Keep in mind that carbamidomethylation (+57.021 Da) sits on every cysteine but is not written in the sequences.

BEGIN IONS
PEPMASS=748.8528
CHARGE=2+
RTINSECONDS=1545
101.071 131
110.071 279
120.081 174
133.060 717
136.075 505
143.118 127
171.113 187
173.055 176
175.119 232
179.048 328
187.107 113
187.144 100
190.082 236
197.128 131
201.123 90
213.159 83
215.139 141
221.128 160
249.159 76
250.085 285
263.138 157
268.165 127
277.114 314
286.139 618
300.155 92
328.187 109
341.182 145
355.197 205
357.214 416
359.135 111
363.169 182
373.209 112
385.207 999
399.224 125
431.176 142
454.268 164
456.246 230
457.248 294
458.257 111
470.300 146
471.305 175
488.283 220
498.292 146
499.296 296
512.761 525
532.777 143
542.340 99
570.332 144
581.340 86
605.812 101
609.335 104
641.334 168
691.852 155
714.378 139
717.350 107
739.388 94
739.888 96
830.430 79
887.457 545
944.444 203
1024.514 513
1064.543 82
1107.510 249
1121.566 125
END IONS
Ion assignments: imm. Q (101.071); imm. H (110.071); y1+ (133.060); imm. Y (136.075); y2-NH3+ (173.055); y2+ (190.082); a2+ (249.159); y3+ (277.114); b8+ (944.444); b9+ (1107.510)
Assignment: YLIHDSSQYISGN
Probability correct: 0.70
Other possibilities: none
Precursor neutral mass: 1495.691 Da

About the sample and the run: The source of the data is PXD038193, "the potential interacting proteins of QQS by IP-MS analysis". The origin of the sample is Arabidopsis thaliana. The sample: material: anthers; time: flower stage 12-15; genotype: wild type; extract: anti-FLAG immunoprecipitation. Digestion: trypsin. Instrument and fragmentation method: LTQ, HCD.